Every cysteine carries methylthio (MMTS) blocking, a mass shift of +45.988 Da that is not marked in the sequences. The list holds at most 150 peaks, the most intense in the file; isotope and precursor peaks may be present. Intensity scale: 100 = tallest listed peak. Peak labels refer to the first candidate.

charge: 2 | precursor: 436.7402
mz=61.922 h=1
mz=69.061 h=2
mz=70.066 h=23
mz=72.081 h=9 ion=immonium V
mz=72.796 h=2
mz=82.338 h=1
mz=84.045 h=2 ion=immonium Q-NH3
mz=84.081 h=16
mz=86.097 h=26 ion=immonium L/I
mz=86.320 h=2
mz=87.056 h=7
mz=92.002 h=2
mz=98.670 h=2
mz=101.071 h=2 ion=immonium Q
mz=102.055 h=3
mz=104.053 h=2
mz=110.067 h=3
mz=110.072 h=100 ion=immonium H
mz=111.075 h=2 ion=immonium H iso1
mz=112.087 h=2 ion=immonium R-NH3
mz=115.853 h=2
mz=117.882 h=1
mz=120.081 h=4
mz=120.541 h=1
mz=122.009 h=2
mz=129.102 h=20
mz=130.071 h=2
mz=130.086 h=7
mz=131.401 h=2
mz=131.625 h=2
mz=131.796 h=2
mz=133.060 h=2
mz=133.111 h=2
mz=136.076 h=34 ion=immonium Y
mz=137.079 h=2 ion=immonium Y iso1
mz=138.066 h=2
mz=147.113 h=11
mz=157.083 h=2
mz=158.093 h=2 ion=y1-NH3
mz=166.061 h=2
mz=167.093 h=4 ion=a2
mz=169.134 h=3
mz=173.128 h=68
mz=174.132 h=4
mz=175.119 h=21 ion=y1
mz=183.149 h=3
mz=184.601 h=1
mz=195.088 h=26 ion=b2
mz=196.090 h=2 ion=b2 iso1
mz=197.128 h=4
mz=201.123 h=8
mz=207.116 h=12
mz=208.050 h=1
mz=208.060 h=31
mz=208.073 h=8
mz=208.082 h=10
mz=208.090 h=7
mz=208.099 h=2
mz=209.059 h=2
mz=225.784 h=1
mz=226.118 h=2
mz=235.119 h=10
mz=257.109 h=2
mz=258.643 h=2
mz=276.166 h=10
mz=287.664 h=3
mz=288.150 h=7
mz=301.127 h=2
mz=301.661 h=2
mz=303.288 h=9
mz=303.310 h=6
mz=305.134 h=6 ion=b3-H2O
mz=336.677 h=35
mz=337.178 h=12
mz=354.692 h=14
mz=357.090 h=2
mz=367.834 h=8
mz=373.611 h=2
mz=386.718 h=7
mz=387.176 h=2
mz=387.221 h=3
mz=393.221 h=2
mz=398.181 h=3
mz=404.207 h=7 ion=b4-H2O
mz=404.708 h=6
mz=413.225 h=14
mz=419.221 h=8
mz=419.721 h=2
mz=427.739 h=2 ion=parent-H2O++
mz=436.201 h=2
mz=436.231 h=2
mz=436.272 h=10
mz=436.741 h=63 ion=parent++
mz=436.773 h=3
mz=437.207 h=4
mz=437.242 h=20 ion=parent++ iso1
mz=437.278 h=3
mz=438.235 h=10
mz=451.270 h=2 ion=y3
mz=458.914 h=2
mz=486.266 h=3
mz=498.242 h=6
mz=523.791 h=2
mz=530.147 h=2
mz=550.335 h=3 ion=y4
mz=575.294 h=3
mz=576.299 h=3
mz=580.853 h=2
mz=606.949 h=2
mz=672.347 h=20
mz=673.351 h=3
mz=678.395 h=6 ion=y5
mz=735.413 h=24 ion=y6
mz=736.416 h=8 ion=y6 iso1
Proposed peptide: HGQVYLR
Confidence: 0.95
PTMs: none
Molecular formula: C39H61N13O10
Calculated mass: 871.4664 Da
Intensity explained: 40%
Bonds covered: 5 of 6
Protein: Ras association domain-containing protein 1 (Rassf1, Q99MK9)
Position in protein: 251-257
Species: Mus musculus
Neutral mass: 871.466 Da
Residues whose order the peaks leave open: Y5-L6

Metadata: The sample was taken from Mus musculus. The digest was prepared with trypsin. Spectra were acquired by HCD fragmentation.